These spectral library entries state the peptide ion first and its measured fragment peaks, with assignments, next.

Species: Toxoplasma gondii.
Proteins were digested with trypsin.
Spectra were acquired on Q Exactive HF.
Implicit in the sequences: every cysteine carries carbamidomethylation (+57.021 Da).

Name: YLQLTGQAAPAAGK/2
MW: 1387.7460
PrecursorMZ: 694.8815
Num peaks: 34
101.07 19 imm(Q)
116.51 5
129.10 11 y1-H2O
133.08 5
136.08 25 imm(Y)
147.11 5 y1
150.54 5
187.14 11
197.13 6
197.37 5
210.48 43
213.03 100
235.01 47
242.15 9
249.16 25 a2
269.09 19
271.02 30
277.15 12 b2
304.03 10
304.07 9
348.19 6
403.01 8
405.21 17 b3
421.02 16
443.26 40 y5
496.98 8
500.98 16
514.29 8 y6
770.41 17 y9
785.50 5
871.46 21 y10
963.43 6
984.53 10 y11
1096.58 7 b11-H2O
Reliability: high

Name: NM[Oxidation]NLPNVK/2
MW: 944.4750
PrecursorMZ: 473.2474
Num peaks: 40
70.07 30 imm(P)
72.08 43 imm(V)
74.06 12
84.05 13
84.08 21 imm(K-NH3)
86.10 63 imm(L/I)
87.06 12 a1
88.04 23
101.07 14
102.06 10
110.07 10
120.08 16
128.08 13
129.10 23 y1-H2O
130.09 10 y1-NH3
136.06 11
147.11 18 y1
170.09 24
181.06 38
185.17 16
187.14 18
198.09 17 b2-CH4SO
201.12 25
209.68 32
209.71 29
215.14 18
244.09 10
245.06 17 b2-NH3
246.18 12 y2
262.09 33 b2
304.06 17
311.17 23 internal-PNV
376.13 11 b3
385.16 9
424.22 9
424.72 10
457.28 100 y4
570.37 22 y5
684.41 29 y6
734.33 20
Reliability: fairly high

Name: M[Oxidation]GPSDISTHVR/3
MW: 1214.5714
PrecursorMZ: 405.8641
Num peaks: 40
84.04 14
86.10 94 imm(L/I)
110.07 19 imm(H)
113.07 9
127.09 11
136.06 19
175.12 34 y1
177.07 29 a2
185.09 11 internal-PS
187.14 9
201.12 20 internal-IS
205.06 13 b2
206.13 28 y3++
211.01 25
252.10 9
256.65 18 y4++
267.12 11
274.19 21 y2
299.14 9
300.12 18 internal-PSD
300.17 16 y5++
337.84 21 y9+++
356.71 19 y6++
363.67 12
384.53 35 precursor-CH4SO+++
411.25 47 y3
440.18 49 b5-CH4SO
457.74 21 y8++
486.25 16
504.18 10 b5
506.26 13 y9++
512.30 45 y4
539.77 17
553.26 14 b6-CH4SO
563.30 12
599.33 100 y5
615.29 9
712.41 26 y6
827.44 27 y7
914.47 29 y8
Reliability: high

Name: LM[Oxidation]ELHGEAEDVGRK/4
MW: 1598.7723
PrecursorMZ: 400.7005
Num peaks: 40
129.10 16 y1-H2O
136.08 8
156.05 8
175.12 9
180.10 30
180.62 9 y3++
197.13 16 b2-CH4SO
210.01 71
230.16 72 y4++
232.14 24
251.15 9 internal-LH
261.13 12 b2
290.67 8
304.06 17
331.21 12
360.24 100 y3
360.66 15
381.69 11
391.17 8
417.21 11
435.21 10
441.22 8
446.23 15
459.30 32 y4
480.74 13 y9++
511.28 15
539.24 7
548.25 12
549.27 17 y10++
571.42 7
574.33 48 y5
605.82 11 y11++
685.35 9 y6-H2O
686.37 10
720.33 8
774.40 12 y7
784.33 11
881.36 8
960.47 11 y9
1623.97 8
Reliability: high